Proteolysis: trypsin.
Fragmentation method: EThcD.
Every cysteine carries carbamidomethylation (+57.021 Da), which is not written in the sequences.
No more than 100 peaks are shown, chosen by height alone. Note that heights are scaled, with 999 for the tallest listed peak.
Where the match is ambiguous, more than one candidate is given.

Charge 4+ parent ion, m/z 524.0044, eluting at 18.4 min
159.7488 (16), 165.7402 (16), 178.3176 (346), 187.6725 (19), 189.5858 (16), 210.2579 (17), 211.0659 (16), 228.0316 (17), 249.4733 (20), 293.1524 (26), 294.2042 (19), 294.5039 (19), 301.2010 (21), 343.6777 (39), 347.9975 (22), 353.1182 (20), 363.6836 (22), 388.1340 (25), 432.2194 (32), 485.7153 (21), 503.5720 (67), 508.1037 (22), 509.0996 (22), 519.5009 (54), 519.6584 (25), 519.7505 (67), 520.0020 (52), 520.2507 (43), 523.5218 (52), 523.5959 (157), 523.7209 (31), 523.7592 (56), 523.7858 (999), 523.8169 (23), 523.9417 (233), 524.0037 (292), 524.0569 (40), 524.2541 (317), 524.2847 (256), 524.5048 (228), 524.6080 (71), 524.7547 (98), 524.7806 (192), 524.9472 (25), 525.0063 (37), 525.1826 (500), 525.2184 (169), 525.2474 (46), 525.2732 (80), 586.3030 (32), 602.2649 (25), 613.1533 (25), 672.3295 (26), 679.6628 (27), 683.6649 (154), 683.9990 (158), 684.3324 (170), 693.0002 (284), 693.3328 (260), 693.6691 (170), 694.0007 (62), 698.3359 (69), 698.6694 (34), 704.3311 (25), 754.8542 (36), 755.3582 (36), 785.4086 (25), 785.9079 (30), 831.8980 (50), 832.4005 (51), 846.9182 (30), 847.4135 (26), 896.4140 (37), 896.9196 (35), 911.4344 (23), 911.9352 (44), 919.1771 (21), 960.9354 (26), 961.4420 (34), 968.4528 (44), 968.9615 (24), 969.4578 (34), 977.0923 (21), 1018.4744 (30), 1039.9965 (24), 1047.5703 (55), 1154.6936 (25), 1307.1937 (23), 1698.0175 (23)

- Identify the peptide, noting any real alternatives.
  REEAVTGQSEM(+15.99)LKAEENR (very strong)

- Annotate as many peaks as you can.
  b5++ 293.15, b6++ 343.68, c3 432.22, y13+++ 503.57, precursor-H2O++++ 519.50, precursor-NH3++++ 519.75, precursor-NH3++++ isotope 520.00, precursor-NH3++++ 2nd isotope 520.25, precursor++++ 524.00, precursor++++ isotope 524.25, precursor++++ 2nd isotope 524.50, precursor++++ 3rd isotope 524.75, z5 602.26, y12-CH4SO++ 672.33, precursor+++ 698.34, precursor+++ isotope 698.67, y12++ 704.33, y13++ 754.85, y13++ isotope 755.36, z15++ 831.90, z15++ isotope 832.40, c15++ 846.92, c15++ isotope 847.41, z16++ 896.41, z16++ isotope 896.92, c16++ 911.43, c16++ isotope 911.94, z17++ 960.94, z17++ isotope 961.44, c17++ 968.45, c17++ isotope 968.96, c17++ 2nd isotope 969.46

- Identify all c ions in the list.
  c3, c15, c16 and c17.

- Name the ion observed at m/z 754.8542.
  At m/z 754.8542 the ion is y13++, which denotes the last 13 residues (TGQSEMLKAEENR), charge 2+.